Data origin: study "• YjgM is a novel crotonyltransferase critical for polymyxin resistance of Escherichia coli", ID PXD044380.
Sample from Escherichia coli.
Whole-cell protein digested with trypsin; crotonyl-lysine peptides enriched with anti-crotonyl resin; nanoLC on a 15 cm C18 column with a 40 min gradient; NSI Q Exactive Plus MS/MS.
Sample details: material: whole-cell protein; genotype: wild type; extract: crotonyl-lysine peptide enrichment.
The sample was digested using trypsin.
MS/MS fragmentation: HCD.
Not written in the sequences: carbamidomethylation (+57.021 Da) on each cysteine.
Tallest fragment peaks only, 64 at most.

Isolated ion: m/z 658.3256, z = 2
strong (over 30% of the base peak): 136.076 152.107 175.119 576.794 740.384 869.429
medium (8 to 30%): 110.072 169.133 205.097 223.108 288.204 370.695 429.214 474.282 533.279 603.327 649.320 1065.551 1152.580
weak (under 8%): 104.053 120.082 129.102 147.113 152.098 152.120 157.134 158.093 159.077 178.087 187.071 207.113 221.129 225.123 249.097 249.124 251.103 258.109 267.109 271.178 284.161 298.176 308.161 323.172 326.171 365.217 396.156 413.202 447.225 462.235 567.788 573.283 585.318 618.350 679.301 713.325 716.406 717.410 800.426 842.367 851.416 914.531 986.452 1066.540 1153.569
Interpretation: YSK[Crotonyl]EHEWLR [99%]
Modifications: crotonylation on K3
Formula: C61H86N16O17
Theoretical neutral mass: 1314.6357 Da
Precursor mass error: +0.7 ppm
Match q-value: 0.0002
Source protein: Glycine cleavage system H protein (gcvH, P0A6U0)
Residues: 10-18
Taxon: Escherichia coli
Measured neutral mass: 1314.637 Da
Marked peaks:
imm H	110.07
imm Y	136.08
y1-NH3	158.09
y1	175.12
a2	223.11
int EH-H2O	249.10
b2	251.10
int EH	267.11
y2-NH3	271.18
int SK[Crotonyl]	284.16
y2	288.20
int K[Crotonyl]E-CO	298.18
int K[Crotonyl]E-H2O	308.16
int K[Crotonyl]E	326.17
y5++	370.70
int SK[Crotonyl]E	413.20
b3-H2O	429.21
b3	447.23
y3	474.28
y7++	533.28
y8-H2O++	567.79
y8++	576.79
y4-H2O	585.32
y4	603.33
precursor-H2O++	649.32
b5	713.33
y5	740.38
b6	842.37
y6-H2O	851.42
y6	869.43
y7	1065.55
y8	1152.58